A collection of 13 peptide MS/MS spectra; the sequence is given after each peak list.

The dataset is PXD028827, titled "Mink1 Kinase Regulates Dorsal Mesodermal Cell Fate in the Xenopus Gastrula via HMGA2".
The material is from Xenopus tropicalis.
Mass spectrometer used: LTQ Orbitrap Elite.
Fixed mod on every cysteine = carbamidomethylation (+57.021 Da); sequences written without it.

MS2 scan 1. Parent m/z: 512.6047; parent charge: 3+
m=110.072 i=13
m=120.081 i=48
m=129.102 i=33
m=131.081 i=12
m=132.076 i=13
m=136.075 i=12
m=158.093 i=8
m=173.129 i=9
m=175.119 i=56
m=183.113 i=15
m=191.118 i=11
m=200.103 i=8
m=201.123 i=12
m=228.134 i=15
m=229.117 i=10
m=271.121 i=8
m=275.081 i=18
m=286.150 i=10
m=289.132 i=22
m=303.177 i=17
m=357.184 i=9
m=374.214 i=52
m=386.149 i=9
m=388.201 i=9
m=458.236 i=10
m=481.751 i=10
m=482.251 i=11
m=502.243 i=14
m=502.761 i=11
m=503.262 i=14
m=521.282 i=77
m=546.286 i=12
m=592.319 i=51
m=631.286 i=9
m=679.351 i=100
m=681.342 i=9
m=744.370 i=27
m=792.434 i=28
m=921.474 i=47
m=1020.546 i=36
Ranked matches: {"INCKVEISAFAQR": "99%"}
Calculated monoisotopic mass: 1534.7926 Da
Peak labels: 120.081: imm(F); 158.093: y1-NH3; 173.129: int. IS-CO; 175.119: y1; 183.113: int. IS-H2O; 200.103: int. AQ; 201.123: int. IS; 228.134: b2; 229.117: int. VE; 275.081: int. NC; 286.150: y2-NH3; 289.132: int. CK; 303.177: y2; 357.184: y3-NH3; 374.214: y3; 388.201: int. CKV; 502.243: int. NCKV; 521.282: y4; 592.319: y5; 679.351: y6; 681.342: b12^2+; 744.370: b6; 792.434: y7; 921.474: y8; 1020.546: y9

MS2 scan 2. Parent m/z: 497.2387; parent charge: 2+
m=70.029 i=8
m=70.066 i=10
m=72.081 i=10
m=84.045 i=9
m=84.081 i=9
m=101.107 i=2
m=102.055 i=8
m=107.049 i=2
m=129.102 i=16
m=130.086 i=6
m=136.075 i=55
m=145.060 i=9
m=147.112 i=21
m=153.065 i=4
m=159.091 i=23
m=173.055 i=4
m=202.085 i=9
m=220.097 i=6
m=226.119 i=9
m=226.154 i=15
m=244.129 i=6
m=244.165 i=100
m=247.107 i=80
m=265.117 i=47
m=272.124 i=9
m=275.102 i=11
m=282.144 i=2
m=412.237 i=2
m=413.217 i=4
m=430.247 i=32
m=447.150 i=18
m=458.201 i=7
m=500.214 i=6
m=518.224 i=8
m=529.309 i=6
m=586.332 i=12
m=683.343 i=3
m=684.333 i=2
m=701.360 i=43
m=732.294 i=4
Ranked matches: {"EYN(deam)GVWPK": "99%"}
Calculated monoisotopic mass: 992.4603 Da
Peak labels: 70.066: imm(P); 72.081: imm(V); 84.045: imm(E-H2O); 84.081: imm(K-NH3); 101.107: imm(K); 102.055: a1; 129.102: y1-H2O; 130.086: y1-NH3; 136.075: imm(Y); 145.060: int. N(deam)G-CO; 147.112: y1; 159.091: imm(W); 173.055: int. N(deam)G; 226.154: y2-H2O; 244.165: y2; 265.117: a2; 272.124: int. N(deam)GV; 275.102: b2-H2O; 412.237: y3-H2O; 413.217: y3-NH3; 430.247: y3; 447.150: b4-H2O; 458.201: int. N(deam)GVW; 529.309: y4; 586.332: y5; 684.333: y6-NH3; 701.360: y6; 732.294: b6-H2O

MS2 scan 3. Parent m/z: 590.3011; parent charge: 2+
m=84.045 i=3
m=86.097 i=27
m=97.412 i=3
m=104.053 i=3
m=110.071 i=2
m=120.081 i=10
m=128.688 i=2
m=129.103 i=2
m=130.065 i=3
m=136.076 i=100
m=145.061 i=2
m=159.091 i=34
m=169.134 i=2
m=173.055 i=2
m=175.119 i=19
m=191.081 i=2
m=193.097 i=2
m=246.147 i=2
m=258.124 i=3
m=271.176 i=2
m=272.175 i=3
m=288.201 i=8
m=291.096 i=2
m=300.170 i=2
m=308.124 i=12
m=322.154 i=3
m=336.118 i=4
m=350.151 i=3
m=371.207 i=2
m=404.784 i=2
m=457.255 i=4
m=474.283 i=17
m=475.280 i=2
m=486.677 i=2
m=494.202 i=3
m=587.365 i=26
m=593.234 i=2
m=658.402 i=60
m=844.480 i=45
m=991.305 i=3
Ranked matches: {"N(deam)GYWAIWLR": "99%"}
Calculated monoisotopic mass: 1178.5873 Da
Peak labels: 86.097: imm(L/I); 136.076: imm(Y); 145.061: a2; 159.091: imm(W); 173.055: b2; 175.119: y1; 258.124: int. WA; 271.176: y2-NH3; 272.175: int. IW-CO; 288.201: y2; 300.170: int. IW; 308.124: a3; 322.154: int. YW-CO; 336.118: b3; 350.151: int. YW; 371.207: int. WAI; 457.255: y3-NH3; 474.283: y3; 475.280: y3 M+1; 587.365: y4; 593.234: b5; 658.402: y5; 844.480: y6

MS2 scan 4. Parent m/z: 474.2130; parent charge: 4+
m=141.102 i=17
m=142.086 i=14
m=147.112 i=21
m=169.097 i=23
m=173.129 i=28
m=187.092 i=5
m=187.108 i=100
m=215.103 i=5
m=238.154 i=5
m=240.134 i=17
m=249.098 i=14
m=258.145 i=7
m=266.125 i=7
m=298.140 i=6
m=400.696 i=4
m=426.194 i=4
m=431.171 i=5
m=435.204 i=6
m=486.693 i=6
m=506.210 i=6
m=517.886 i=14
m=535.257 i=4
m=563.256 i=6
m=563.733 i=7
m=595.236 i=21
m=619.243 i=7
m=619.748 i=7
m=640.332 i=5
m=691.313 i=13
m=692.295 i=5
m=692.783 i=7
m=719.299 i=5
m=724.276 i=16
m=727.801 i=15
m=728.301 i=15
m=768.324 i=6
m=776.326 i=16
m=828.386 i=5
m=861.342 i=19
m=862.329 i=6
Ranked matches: {"DVKPAEQHQHECCQK": "99%"}
Calculated monoisotopic mass: 1892.8258 Da
Peak labels: 141.102: int. PA-CO; 147.112: y1; 169.097: int. PA; 187.108: a2; 215.103: b2; 258.145: y2-NH3; 266.125: int. QH; 298.140: int. PAE; 426.194: int. PAEQ; 431.171: y6^2+; 435.204: y3; 486.693: y7-NH3^2+; 517.886: y12^3+; 563.256: int. PAEQH; 563.733: y8^2+; 595.236: y4; 619.243: y9-NH3^2+; 619.748: y9-NH3^2+ M+1; 640.332: b6; 691.313: int. PAEQHQ; 719.299: y11-NH3^2+; 724.276: y5; 727.801: y11^2+; 728.301: y11^2+ M+1; 776.326: y12^2+; 861.342: y6

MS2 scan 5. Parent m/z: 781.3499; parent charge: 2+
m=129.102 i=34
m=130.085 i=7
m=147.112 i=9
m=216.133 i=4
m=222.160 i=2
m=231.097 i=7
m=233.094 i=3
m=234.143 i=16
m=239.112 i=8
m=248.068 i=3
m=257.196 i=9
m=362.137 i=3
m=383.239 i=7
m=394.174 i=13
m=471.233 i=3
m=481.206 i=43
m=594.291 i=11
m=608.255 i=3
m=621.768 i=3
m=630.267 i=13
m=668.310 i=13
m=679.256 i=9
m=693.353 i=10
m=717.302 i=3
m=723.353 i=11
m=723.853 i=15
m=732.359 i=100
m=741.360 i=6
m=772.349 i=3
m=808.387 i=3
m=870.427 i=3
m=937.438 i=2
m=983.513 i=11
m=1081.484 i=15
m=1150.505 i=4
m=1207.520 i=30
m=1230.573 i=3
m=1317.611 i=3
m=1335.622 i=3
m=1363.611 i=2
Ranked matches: {"KKGS(ph)GSEDVISCSK": "85%", "KKGSGS(ph)EDVISCSK": "10%"}
Positional isomers that this scan does not fully resolve.
Calculated monoisotopic mass: 1560.6855 Da
Peak labels, taking the likeliest candidate: 129.102: y1-H2O; 130.085: y1-NH3; 147.112: y1; 216.133: y2-H2O; 234.143: y2; 248.068: int. SC; 257.196: b2; 383.239: b4-H3PO4; 394.174: y3; 481.206: b4; 594.291: y5; 668.310: y13-H3PO4^2+; 693.353: y6; 717.302: y13^2+; 732.359: prec-H3PO4^2+; 772.349: prec-H2O^2+; 808.387: y7; 870.427: b9-H3PO4; 937.438: y8; 983.513: b10-H3PO4; 1081.484: b10; 1150.505: b11-H2O; 1207.520: y12-H3PO4; 1230.573: b12-H3PO4; 1317.611: b13-H3PO4; 1335.622: y13-H3PO4

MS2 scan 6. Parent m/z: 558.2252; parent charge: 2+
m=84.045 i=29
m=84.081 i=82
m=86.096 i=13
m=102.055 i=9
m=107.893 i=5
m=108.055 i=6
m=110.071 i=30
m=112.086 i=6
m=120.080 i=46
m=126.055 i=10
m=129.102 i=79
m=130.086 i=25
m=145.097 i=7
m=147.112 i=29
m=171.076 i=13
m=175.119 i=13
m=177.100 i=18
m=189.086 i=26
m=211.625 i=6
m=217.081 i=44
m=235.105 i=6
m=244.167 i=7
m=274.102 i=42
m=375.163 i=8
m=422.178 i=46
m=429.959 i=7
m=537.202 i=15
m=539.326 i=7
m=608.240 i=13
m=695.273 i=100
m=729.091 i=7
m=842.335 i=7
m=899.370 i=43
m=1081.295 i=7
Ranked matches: {"TDGFSADSCR": "99%"}
Calculated monoisotopic mass: 1114.4349 Da
Peak labels: 112.086: imm(R-NH3); 120.080: imm(F); 175.119: y1; 189.086: a2; 217.081: b2; 235.105: int. FS; 274.102: b3; 422.178: y3; 537.202: y4; 608.240: y5; 695.273: y6; 842.335: y7; 899.370: y8

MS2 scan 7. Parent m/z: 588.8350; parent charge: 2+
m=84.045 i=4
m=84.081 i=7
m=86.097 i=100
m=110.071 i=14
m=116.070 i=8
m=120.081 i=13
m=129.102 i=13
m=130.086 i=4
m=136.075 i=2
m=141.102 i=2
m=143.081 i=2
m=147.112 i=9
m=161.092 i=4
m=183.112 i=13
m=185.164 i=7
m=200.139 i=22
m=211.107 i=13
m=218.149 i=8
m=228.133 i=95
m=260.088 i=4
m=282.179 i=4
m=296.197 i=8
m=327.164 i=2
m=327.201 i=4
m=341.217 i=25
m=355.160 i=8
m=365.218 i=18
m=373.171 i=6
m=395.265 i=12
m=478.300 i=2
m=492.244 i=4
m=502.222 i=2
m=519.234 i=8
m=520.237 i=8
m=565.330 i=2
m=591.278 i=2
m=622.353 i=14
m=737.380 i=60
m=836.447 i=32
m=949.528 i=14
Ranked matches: {"INLVN(deam)GSLFAK": "99%"}
Calculated monoisotopic mass: 1175.6550 Da
Peak labels: 84.081: imm(K-NH3); 86.097: imm(L/I); 120.081: imm(F); 129.102: y1-H2O; 130.086: y1-NH3; 147.112: y1; 200.139: a2; 211.107: b2-NH3; 218.149: y2; 228.133: b2; 260.088: int. N(deam)GS; 327.201: int. NLV; 341.217: b3; 365.218: y3; 373.171: int. N(deam)GSL; 478.300: y4; 565.330: y5; 622.353: y6; 737.380: y7; 836.447: y8; 949.528: y9

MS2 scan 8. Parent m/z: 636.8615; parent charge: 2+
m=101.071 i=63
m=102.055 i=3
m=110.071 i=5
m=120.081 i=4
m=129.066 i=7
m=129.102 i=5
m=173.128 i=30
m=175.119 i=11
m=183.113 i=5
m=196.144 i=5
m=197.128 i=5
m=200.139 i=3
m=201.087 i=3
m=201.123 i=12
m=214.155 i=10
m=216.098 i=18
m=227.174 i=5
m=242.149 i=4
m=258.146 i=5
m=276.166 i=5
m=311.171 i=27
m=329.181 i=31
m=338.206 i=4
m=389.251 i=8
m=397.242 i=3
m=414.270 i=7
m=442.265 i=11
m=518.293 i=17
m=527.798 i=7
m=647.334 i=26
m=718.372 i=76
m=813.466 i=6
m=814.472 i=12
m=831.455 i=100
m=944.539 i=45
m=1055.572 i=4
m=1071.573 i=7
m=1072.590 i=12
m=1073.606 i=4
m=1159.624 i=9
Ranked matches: {"LSQILAEQ(deam)LTR": "99%"}
Calculated monoisotopic mass: 1271.7085 Da
Peak labels: 101.071: imm(Q); 102.055: imm(E); 173.128: a2; 175.119: y1; 183.113: b2-H2O; 201.087: int. AE; 201.123: b2; 214.155: int. QI-CO; 216.098: int. SQ; 227.174: int. IL; 242.149: int. QI; 276.166: y2; 311.171: b3-H2O; 329.181: b3; 389.251: y3; 414.270: a4; 442.265: b4; 518.293: y4; 527.798: y9-H2O^2+; 647.334: y5; 718.372: y6; 831.455: y7; 944.539: y8; 1055.572: y9-NH3; 1072.590: y9; 1073.606: y9 M+1; 1159.624: y10

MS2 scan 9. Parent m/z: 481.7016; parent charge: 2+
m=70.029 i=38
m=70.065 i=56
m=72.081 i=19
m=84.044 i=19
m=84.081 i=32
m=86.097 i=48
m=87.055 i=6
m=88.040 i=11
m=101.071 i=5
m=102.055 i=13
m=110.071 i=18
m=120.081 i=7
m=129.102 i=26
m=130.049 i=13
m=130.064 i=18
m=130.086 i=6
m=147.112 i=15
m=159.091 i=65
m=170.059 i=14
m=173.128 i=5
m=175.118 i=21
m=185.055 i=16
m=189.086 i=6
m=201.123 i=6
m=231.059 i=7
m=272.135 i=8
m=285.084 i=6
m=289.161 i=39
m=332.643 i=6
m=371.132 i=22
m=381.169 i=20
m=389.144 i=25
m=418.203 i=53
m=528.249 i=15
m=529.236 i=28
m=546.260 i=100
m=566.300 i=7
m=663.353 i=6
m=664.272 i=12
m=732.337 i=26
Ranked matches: {"N(deam)N(deam)WQENR": "99%"}
Calculated monoisotopic mass: 961.3890 Da
Peak labels: 84.044: imm(E-H2O); 87.055: imm(N); 88.040: a1; 101.071: imm(Q); 102.055: imm(E); 159.091: imm(W); 175.118: y1; 231.059: b2; 272.135: y2-NH3; 289.161: y2; 389.144: a3; 418.203: y3; 528.249: y4-H2O; 529.236: y4-NH3; 546.260: y4; 732.337: y5

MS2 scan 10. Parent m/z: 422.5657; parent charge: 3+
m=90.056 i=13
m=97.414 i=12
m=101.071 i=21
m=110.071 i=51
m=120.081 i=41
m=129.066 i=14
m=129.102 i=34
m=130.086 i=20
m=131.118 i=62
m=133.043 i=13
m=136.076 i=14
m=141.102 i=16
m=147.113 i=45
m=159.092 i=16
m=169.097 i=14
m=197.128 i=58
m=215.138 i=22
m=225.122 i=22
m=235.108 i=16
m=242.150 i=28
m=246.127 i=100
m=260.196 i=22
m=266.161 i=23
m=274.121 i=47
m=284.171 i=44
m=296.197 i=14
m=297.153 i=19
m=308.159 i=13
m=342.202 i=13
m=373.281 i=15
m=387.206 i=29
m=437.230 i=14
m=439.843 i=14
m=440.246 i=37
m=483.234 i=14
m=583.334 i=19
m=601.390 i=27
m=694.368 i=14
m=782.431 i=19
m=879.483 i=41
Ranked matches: {"LCLPAQWIHK": "99%"}
Calculated monoisotopic mass: 1264.6750 Da
Peak labels: 101.071: imm(Q); 110.071: imm(H); 129.102: y1-H2O; 130.086: y1-NH3; 133.043: imm(C(cam)); 141.102: int. PA-CO; 147.113: y1; 159.092: imm(W); 169.097: int. PA; 246.127: a2; 266.161: y2-H2O; 274.121: b2; 284.171: y2; 297.153: int. PAQ; 387.206: b3; 437.230: int. WIH; 440.246: y7^2+; 483.234: int. PAQW; 583.334: y4; 694.368: y5-NH3; 782.431: y6; 879.483: y7

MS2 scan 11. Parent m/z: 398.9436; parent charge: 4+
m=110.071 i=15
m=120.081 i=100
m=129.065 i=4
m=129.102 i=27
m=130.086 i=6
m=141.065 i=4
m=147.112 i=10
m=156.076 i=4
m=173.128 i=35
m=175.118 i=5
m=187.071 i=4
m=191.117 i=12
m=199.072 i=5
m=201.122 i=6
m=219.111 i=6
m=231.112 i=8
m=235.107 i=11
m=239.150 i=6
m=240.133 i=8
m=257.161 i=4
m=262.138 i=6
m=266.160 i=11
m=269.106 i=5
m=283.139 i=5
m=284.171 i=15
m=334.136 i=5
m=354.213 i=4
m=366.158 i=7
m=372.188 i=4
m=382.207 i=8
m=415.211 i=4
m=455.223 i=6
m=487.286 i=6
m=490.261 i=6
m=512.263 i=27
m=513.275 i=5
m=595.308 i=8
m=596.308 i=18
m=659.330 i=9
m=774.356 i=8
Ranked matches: {"KQN(deam)TQFADFPMHK": "90%", "KQNTQ(deam)FADFPMHK": "5%"}
Positional isomers that this scan does not fully resolve.
Calculated monoisotopic mass: 1591.7453 Da
Peak labels, taking the likeliest candidate: 110.071: imm(H); 120.081: b2-H2O^2+; 129.102: y1-H2O; 130.086: y1-NH3; 147.112: y1; 187.071: int. AD; 191.117: int. FA-CO; 219.111: int. FA; 239.150: b2-H2O; 240.133: b2-NH3; 257.161: b2; 266.160: y2-H2O; 269.106: int. MH; 284.171: y2; 334.136: int. FAD; 366.158: int. PMH; 372.188: b3; 415.211: y3; 455.223: b4-H2O; 512.263: y4; 513.275: y4 M+1; 659.330: y5; 774.356: y6

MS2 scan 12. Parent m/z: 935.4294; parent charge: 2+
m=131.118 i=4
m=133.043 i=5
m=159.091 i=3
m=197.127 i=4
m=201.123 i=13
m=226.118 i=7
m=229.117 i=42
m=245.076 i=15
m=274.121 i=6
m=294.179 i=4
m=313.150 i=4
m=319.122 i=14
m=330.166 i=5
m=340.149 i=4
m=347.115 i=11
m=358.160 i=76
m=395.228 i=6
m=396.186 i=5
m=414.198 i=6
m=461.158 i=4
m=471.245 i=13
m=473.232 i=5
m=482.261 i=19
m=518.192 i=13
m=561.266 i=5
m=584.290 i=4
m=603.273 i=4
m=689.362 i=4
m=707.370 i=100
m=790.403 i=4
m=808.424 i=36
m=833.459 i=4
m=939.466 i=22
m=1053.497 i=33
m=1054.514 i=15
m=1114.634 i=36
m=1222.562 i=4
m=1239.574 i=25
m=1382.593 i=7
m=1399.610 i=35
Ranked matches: {"IDEICWNMTPQSTFK": "99%"}
Calculated monoisotopic mass: 1868.8437 Da
Peak labels: 133.043: imm(C(cam)); 159.091: imm(W); 201.123: a2; 226.118: int. PQ; 229.117: b2; 245.076: int. DE; 274.121: int. IC; 294.179: y2; 313.150: int. PQS; 319.122: int. CW-CO; 330.166: a3; 340.149: b3-H2O; 347.115: int. CW; 358.160: b3; 395.228: y3; 414.198: int. TPQS; 461.158: int. CWN; 471.245: b4; 482.261: y4; 518.192: int. DEIC; 561.266: int. PQSTF; 689.362: y6-H2O; 707.370: y6; 790.403: y7-H2O; 808.424: y7; 939.466: y8; 1053.497: y9; 1054.514: y9 M+1; 1222.562: y10-NH3; 1239.574: y10; 1382.593: y11-NH3; 1399.610: y11

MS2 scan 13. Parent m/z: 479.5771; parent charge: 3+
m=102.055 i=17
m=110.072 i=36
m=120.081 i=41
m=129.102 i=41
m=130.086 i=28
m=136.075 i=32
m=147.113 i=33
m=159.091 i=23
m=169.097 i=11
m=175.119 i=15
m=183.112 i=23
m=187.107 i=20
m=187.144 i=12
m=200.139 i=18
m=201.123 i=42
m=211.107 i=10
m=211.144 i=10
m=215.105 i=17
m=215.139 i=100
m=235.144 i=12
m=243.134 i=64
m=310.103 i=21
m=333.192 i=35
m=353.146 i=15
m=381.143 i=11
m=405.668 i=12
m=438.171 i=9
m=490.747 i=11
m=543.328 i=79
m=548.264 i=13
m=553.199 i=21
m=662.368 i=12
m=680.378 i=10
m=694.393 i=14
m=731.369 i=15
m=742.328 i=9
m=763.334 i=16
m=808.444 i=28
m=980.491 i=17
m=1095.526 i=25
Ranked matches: {"IEVN(deam)GDGAHPLWK": "99%"}
Calculated monoisotopic mass: 1435.7096 Da
Peak labels: 102.055: imm(E); 110.072: imm(H); 129.102: y1-H2O; 130.086: y1-NH3; 147.113: y1; 159.091: imm(W); 187.107: int. VN(deam)-CO; 211.144: int. PL; 215.105: int. VN(deam); 215.139: a2; 243.134: b2; 333.192: y2; 490.747: y9^2+; 543.328: y4; 548.264: y10^2+; 808.444: y7; 980.491: y9; 1095.526: y10